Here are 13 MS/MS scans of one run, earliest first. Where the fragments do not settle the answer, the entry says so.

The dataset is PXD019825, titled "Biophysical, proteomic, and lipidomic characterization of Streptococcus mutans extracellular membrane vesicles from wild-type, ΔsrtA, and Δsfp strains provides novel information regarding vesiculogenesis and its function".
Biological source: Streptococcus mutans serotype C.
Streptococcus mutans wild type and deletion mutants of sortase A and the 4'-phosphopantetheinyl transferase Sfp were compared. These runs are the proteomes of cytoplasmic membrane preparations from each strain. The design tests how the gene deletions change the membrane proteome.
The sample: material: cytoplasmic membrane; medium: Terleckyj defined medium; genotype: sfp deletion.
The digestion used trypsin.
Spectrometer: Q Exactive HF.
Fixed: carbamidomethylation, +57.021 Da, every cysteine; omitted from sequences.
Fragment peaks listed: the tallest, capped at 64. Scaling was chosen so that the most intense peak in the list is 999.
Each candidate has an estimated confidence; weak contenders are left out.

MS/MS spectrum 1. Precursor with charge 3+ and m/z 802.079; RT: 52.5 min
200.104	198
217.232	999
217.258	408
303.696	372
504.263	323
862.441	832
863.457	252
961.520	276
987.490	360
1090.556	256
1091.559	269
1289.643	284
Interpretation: SSLTQDKQVQAQEVTSAVVEEK
Probability correct: 60%
Next best: nothing close
What each peak is:
mz,ion
200.104,internal-QA
504.263,y4
862.441,y8
961.520,y9
987.490,b9
1090.556,y10
1091.559,y10+i
1289.643,y12

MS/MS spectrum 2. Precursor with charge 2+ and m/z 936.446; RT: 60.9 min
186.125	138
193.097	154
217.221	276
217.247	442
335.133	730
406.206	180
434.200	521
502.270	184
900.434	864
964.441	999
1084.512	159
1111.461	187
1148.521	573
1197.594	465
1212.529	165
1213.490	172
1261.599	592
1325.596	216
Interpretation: GYNVIITM(+15.99)PETM(+15.99)SVER
Probability correct: 90%
Next best: nothing close
Protein's organism: Streptococcus mutans
What each peak is:
mz,ion
193.097,a2
335.133,b3
406.206,a4
434.200,b4
900.434,y8-CH4SO
964.441,y8
1111.461,y9
1148.521,y10-CH4SO
1212.529,y10
1261.599,y11-CH4SO
1325.596,y11

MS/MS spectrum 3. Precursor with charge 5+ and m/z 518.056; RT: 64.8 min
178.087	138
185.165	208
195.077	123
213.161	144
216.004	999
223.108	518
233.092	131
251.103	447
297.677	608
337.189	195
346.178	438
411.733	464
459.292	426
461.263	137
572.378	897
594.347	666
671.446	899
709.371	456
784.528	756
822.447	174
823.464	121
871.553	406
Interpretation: EGLM(+15.99)TTIHAYTGDQMVLDGPHRK
Probability correct: 40%
Next best: EGLMTTIHAYTGDQM(+15.99)VLDGPHRK [20%]
The peaks do not settle the modification site.
What each peak is, taking the likeliest candidate:
mz,ion
297.677,y5²⁺
411.733,y7²⁺
461.263,y8²⁺
594.347,y5
709.371,y6
822.447,y7

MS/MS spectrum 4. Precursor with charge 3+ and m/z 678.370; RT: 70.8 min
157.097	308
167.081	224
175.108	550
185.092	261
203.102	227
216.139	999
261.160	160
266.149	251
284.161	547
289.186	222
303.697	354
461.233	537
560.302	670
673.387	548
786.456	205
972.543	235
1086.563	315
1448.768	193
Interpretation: TTPSVVSFKNGEIIVGDAAK
Probability correct: 90%
Next best: nothing close
Protein's organism: Streptococcus mutans
What each peak is:
mz,ion
157.097,internal-VG
175.108,a2
185.092,b2-H2O
203.102,b2
266.149,internal-PSV-H2O
284.161,internal-PSV
289.186,y3
461.233,y5
560.302,y6
673.387,y7
1448.768,y14

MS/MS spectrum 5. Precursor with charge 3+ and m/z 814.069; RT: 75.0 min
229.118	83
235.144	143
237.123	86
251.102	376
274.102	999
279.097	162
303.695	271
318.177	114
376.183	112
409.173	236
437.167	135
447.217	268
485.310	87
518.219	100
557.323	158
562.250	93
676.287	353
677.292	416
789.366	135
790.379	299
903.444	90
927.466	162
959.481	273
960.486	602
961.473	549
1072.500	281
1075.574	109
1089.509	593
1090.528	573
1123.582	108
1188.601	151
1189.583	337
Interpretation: RVIGMPGDTITYENDM(+15.99)LSINGK
Probability correct: 60%
Next best: nothing close
What each peak is:
mz,ion
318.177,y3
447.217,y8²⁺
557.323,b5
927.466,b9
1123.582,b11-H2O

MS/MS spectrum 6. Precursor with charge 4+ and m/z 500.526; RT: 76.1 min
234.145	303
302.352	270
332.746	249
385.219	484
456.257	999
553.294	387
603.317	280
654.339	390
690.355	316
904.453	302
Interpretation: RIDAFSVDKSILTGYVSK
Probability correct: 90%
Next best: nothing close
Protein's organism: Streptococcus mutans
What each peak is:
mz,ion
234.145,y2
385.219,b3
456.257,b4
553.294,y5
603.317,b5
654.339,y6
690.355,b6
904.453,b8

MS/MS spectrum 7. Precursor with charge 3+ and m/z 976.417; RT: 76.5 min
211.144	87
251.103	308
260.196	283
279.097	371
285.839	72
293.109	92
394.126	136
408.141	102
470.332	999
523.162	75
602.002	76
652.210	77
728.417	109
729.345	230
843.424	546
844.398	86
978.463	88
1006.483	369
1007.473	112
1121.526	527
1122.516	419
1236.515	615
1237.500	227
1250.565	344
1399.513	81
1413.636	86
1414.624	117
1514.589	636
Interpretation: TRDLNENYDDYDYEDYDEEPIIK
Probability correct: 90%
Next best: nothing close
Protein's organism: Streptococcus mutans
What each peak is:
mz,ion
211.144,internal-PI
251.103,internal-YD-CO
260.196,y2
279.097,internal-YD
293.109,internal-YE
408.141,internal-DYE
470.332,y4
523.162,internal-DYED
728.417,y6
729.345,b6
1121.526,y9
1236.515,b10
1250.565,y10
1413.636,y11
1514.589,b12

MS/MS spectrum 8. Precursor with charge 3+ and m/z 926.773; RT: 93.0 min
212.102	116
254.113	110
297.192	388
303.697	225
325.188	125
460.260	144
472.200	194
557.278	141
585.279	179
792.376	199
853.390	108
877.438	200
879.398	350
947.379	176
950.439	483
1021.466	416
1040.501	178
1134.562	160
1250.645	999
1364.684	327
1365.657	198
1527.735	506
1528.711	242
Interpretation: NQEMSDELILPSSAELAASSDSNIEK
Probability correct: 60%
Next best: nothing close
What each peak is:
mz,ion
472.200,internal-PSSAE
792.376,y7
879.398,y8
947.379,b8
950.439,y9
1021.466,y10
1134.562,y11
Further peaks fit a co-eluting peptide: GPGIYNPLYSIENATSR, charge 2, m/z 926.46; its peaks: b3 212.102, b4 325.188, y8 877.438, y9 1040.501, y12 1364.684, y13 1527.735

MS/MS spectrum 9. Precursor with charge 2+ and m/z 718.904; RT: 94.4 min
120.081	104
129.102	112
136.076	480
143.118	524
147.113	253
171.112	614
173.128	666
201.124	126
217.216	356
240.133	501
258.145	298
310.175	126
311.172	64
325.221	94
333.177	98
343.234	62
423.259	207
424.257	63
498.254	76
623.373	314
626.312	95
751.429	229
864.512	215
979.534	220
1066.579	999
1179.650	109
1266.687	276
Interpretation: VASISDLQSILYK
Probability correct: 99%
Next best: nothing close
Protein's organism: Streptococcus mutans
What each peak is:
mz,ion
129.102,y1-H2O
136.076,Y immonium
143.118,a2
147.113,y1
171.112,b2
173.128,internal-SI-CO
201.124,internal-SI
240.133,b3-H2O
258.145,b3
310.175,y2
423.259,y3
424.257,y7-NH3²⁺
623.373,y5
751.429,y6
864.512,y7
979.534,y8
1066.579,y9
1179.650,y10
1266.687,y11

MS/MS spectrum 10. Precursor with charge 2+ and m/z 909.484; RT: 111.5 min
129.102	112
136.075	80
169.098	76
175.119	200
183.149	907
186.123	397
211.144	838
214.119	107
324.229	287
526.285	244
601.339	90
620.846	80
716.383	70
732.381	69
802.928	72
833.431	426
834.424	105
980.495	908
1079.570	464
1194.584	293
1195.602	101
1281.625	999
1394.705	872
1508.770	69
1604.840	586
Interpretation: NVPILSDVFTMNNVVR
Probability correct: 99%
Next best: nothing close
Protein's organism: Streptococcus mutans
What each peak is:
mz,ion
175.119,y1
183.149,internal-PI-CO
186.123,a2
211.144,internal-PI
214.119,b2
324.229,internal-PIL
526.285,internal-PILSD
601.339,y5
732.381,y6
802.928,y14²⁺
833.431,y7
980.495,y8
1079.570,y9
1194.584,y10
1281.625,y11
1394.705,y12
1604.840,y14

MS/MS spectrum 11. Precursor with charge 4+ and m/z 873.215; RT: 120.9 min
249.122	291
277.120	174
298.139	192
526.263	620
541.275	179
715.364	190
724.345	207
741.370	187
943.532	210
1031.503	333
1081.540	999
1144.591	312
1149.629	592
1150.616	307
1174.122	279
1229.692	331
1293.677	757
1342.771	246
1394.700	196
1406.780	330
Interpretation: EFIDAVKNNIPSNNLVDTVIGSPALFLEGM(+15.99)KK
Probability correct: 60%
Next best: nothing close
What each peak is:
mz,ion
249.122,a2
277.120,b2
526.263,internal-PSNNL
1031.503,b9
1144.591,b10
1149.629,y10
1293.677,y12
1342.771,y13-CH4SO
1406.780,y13

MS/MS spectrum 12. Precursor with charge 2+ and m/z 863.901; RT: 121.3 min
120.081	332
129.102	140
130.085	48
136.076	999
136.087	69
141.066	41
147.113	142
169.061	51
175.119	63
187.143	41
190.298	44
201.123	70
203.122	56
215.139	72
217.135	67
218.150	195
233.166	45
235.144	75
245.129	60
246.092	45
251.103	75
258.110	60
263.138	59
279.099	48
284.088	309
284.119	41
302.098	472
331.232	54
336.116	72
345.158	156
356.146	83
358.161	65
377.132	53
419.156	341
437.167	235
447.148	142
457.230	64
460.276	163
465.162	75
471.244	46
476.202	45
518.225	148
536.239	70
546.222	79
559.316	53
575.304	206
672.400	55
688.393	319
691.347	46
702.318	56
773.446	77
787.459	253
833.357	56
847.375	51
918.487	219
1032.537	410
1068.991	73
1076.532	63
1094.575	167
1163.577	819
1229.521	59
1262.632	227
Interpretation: EGDYVMNMVLDEIAK
Probability correct: 99%
Next best: nothing close
Protein's organism: Streptococcus mutans
What each peak is:
mz,ion
129.102,y1-H2O
130.085,y1-NH3
136.076,Y immonium
147.113,y1
169.061,b2-H2O
201.123,y2-NH3
218.150,y2
235.144,internal-YV-CO
246.092,internal-MN
251.103,internal-DY-CO
263.138,internal-YV
279.099,internal-DY
284.088,b3-H2O
302.098,b3
331.232,y3
336.116,internal-GDY
345.158,internal-VMN
358.161,internal-LDE
377.132,internal-MNM
437.167,a4
447.148,b4-H2O
457.230,internal-VLDE
460.276,y4
465.162,b4
471.244,internal-LDEI
476.202,internal-VMNM
546.222,b5-H2O
575.304,y5
688.393,y6
787.459,y7
918.487,y8
1032.537,y9
1163.577,y10
1262.632,y11

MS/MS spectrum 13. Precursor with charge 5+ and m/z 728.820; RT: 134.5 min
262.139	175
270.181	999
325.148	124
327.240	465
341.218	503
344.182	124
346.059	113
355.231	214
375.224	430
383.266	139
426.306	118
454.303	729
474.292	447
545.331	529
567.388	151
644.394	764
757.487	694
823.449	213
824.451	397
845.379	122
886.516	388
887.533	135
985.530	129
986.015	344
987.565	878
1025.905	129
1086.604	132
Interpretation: AIGLVIPELNGKLDGAAQRVPVPTGSVTELVAVLDK
Probability correct: 90%
Next best: nothing close
Protein's organism: Streptococcus mutans
What each peak is:
mz,ion
262.139,y2
270.181,internal-GLV
327.240,a4
344.182,internal-TEL
355.231,b4
375.224,y3
383.266,internal-IGLV
426.306,a5
454.303,b5
474.292,y4
545.331,y5
567.388,b6
644.394,y6
757.487,y7
886.516,y8
987.565,y9